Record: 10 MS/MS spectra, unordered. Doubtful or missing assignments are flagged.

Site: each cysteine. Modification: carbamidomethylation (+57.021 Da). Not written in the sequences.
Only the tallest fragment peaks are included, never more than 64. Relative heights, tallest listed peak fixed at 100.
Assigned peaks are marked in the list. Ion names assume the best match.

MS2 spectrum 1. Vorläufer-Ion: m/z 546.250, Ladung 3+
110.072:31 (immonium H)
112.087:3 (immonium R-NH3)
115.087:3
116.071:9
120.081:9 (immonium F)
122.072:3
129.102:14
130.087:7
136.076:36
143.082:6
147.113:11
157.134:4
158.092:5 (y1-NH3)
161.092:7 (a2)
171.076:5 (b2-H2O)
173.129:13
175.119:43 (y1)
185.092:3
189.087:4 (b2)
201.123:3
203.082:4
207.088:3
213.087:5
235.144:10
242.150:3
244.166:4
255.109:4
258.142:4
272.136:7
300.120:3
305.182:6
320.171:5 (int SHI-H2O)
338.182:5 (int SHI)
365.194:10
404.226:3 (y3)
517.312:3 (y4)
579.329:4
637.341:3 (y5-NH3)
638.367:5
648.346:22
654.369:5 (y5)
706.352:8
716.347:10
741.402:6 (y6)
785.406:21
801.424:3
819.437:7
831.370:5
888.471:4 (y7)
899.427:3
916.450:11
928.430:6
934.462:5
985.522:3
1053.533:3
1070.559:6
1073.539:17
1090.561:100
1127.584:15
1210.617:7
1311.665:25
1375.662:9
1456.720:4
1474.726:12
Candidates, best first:
  STDNDNTFSHIQTR via the M+1 peak	almost certain, 99%
Theoretical neutral mass: 1634.7285 Da
Bonds covered: 7 of 13
Protein match: Zinc phosphodiesterase ELAC protein 2 (SFRICE_017182, A0A2H1VJE7)

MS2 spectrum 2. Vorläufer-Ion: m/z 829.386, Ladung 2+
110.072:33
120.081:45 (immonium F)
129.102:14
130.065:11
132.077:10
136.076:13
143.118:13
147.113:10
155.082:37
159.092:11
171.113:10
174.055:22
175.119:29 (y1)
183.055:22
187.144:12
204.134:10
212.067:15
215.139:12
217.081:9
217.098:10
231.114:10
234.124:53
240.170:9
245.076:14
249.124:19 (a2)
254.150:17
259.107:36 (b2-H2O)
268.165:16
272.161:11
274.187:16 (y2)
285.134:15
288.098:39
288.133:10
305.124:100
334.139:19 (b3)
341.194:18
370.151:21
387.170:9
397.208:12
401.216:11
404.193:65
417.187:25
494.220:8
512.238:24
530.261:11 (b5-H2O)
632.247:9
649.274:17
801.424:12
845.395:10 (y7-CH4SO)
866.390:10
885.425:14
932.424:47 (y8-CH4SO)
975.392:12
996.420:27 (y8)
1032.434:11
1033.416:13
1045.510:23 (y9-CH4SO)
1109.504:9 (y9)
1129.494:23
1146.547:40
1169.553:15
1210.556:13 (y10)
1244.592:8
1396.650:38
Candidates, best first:
  EFGLTISNNM[Oxidation]MEVR via the M+1 peak	about even, 40%
  EFGLTISNNMM[Oxidation]EVR via the M+1 peak	less likely, 30%

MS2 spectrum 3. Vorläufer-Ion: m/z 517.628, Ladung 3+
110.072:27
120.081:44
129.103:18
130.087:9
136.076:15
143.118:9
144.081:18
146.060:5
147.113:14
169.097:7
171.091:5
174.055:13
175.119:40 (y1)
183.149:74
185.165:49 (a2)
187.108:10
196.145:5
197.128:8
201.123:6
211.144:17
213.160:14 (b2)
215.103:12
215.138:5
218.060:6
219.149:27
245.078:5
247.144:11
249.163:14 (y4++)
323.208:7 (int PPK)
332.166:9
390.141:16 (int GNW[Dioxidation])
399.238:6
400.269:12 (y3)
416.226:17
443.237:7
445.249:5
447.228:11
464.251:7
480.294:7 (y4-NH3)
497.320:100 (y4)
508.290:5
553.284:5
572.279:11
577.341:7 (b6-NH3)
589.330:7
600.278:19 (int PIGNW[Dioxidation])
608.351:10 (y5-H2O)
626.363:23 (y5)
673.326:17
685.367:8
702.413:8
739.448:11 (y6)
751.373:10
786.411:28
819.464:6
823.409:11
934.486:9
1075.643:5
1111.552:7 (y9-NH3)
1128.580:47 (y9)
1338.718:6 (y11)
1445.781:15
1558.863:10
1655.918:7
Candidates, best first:
  VLPIGNW[Dioxidation]IEPPKR	highly likely, 90%
Theoretical neutral mass: 1549.8617 Da
Bonds covered: 7 of 12

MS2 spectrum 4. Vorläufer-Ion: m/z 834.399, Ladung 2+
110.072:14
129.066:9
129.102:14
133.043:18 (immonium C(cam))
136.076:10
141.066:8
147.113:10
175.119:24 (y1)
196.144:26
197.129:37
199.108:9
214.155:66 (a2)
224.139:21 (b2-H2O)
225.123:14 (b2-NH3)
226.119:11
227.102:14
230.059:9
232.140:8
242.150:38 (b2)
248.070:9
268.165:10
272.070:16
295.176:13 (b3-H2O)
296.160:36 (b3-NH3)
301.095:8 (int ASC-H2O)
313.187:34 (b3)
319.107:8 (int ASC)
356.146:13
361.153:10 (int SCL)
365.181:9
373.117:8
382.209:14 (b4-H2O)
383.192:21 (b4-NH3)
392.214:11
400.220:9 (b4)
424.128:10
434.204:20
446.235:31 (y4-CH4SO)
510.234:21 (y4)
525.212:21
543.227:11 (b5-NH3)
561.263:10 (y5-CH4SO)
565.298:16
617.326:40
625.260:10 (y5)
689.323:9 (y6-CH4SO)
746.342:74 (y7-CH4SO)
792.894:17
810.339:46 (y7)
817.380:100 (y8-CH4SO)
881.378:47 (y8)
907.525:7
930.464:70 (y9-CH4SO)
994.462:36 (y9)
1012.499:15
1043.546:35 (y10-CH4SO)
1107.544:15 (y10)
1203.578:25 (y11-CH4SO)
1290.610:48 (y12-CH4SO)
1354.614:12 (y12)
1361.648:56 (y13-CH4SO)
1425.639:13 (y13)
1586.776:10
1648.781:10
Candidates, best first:
  QLASCLLAGQDSTM[Oxidation]R via the M+1 peak	almost certain, 99%
Theoretical neutral mass: 1665.7814 Da
Bonds covered: 10 of 14

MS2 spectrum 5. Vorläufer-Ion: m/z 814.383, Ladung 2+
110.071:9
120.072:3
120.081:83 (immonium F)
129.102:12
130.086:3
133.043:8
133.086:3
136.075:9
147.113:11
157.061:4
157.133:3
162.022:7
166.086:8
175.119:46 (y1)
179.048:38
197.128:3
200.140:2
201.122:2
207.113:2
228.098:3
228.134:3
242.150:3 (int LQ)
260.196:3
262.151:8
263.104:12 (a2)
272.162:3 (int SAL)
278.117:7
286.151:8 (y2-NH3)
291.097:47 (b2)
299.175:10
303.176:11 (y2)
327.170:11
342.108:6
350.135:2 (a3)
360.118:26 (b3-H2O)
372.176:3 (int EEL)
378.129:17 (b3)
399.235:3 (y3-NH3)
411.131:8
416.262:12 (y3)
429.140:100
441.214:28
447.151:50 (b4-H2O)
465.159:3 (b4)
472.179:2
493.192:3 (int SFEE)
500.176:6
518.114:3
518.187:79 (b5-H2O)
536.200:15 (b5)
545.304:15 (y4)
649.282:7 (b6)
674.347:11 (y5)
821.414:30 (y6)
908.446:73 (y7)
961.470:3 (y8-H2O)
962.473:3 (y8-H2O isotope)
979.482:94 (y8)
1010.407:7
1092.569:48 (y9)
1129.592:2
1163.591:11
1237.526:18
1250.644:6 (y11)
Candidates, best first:
  [Formyl]-DFSSALASFEELQR	highly likely, 85%
Theoretical neutral mass: 1626.7526 Da
Bonds covered: 12 of 13
Protein match: Eukaryotic translation initiation factor 3 subunit C (LOC118274724, A0A2H1V5U3)

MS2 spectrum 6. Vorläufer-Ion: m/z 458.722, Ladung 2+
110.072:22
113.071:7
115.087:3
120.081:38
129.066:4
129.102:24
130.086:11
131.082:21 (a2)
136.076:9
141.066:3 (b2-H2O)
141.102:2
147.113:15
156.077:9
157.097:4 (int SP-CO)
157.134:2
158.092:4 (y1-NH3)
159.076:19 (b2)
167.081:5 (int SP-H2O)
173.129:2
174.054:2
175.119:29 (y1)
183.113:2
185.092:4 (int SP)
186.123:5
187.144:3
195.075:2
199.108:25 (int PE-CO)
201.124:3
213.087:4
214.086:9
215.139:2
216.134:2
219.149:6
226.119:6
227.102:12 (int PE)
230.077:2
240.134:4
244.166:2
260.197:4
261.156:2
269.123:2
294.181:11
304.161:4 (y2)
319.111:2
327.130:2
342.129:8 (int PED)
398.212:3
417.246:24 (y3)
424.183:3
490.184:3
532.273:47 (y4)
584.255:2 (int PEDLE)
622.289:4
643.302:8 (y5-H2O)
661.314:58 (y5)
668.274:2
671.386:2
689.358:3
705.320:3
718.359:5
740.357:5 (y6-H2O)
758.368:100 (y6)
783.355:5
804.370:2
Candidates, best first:
  ASPEDLER	almost certain, 99%
Theoretical neutral mass: 915.4298 Da
Bonds covered: 6 of 7

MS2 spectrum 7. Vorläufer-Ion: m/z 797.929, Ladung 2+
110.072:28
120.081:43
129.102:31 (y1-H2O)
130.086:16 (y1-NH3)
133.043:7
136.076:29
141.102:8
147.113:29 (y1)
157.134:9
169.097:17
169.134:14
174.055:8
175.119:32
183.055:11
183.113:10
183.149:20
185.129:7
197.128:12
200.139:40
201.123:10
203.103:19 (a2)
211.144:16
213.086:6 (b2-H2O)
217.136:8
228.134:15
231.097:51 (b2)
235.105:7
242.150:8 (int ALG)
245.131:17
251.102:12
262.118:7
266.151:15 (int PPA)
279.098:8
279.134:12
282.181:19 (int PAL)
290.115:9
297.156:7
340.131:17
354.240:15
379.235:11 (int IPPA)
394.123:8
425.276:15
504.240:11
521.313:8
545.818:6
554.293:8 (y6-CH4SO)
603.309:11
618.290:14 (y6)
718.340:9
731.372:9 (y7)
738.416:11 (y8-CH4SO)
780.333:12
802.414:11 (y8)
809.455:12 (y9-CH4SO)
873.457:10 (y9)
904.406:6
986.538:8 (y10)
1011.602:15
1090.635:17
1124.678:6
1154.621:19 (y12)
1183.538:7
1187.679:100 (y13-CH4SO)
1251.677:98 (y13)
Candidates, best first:
  TEIPPALAALGD[Dehydrated]GM[Oxidation]IK	highly likely, 85%
Theoretical neutral mass: 1593.8436 Da
Bonds covered: 9 of 15

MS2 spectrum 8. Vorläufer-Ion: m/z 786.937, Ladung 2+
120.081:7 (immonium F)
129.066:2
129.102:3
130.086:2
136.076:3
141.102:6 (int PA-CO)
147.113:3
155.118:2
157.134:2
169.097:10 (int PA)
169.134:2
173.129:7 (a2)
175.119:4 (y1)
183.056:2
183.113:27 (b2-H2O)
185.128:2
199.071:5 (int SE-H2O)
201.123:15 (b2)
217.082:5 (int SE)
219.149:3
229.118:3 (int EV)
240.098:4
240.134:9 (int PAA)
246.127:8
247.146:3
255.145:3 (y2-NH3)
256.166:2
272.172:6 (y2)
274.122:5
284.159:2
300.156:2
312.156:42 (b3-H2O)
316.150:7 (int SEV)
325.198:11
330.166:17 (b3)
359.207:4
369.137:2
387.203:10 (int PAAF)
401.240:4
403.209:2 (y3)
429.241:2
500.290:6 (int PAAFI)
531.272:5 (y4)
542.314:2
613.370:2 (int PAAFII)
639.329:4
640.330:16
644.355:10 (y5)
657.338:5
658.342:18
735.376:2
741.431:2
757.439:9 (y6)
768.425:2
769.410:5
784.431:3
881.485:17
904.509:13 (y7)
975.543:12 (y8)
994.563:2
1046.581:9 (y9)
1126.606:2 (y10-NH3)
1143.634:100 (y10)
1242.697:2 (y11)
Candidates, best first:
  LSEVPAAFIIQMPR via the M+1 peak	almost certain, 99%
Theoretical neutral mass: 1570.8541 Da
Bonds covered: 12 of 13

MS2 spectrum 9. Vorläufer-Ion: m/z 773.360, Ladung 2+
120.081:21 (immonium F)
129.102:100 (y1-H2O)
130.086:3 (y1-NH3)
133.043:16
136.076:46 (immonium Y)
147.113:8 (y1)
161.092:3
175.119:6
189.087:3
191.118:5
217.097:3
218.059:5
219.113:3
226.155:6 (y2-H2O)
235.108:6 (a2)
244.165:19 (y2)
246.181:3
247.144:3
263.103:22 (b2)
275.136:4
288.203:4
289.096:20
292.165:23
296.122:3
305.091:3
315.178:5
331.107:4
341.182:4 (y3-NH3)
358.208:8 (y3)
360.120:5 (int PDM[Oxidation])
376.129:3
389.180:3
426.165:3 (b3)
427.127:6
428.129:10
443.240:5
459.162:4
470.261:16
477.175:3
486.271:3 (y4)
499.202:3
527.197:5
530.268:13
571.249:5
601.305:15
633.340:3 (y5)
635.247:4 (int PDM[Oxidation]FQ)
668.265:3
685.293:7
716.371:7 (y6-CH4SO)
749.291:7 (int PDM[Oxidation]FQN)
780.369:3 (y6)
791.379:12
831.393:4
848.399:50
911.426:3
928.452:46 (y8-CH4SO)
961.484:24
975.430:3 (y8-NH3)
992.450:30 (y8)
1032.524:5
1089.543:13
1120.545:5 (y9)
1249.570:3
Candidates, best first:
  FDYKPDM[Oxidation]FQNPK	highly likely, 90%
Theoretical neutral mass: 1544.6970 Da
Bonds covered: 9 of 11

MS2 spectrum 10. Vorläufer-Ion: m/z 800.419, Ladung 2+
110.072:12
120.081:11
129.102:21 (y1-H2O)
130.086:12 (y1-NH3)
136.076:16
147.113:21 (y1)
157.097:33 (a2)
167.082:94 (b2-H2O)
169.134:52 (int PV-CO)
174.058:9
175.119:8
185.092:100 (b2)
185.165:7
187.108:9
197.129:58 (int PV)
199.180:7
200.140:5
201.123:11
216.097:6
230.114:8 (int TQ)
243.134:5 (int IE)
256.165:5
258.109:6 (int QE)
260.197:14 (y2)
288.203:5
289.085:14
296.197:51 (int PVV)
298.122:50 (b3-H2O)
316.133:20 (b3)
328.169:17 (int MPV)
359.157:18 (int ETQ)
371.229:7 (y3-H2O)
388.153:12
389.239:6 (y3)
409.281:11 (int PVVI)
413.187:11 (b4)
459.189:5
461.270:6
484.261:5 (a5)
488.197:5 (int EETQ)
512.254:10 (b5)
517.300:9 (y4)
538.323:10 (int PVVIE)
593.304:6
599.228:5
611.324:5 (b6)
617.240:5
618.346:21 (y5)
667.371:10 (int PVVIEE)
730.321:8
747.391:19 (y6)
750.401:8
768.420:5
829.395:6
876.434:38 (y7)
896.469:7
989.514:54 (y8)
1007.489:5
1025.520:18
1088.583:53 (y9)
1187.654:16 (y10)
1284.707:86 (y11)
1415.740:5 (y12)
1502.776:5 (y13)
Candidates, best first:
  PSMPVVIEETQELK	almost certain, 99%
Theoretical neutral mass: 1598.8226 Da
Bonds covered: 13 of 13

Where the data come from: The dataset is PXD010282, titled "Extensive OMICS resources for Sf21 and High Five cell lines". The study covers Spodoptera frugiperda and Trichoplusia ni. Protease used: trypsin. Fragment m/z values are singly charged equivalents where a charge could be assigned, and as recorded otherwise.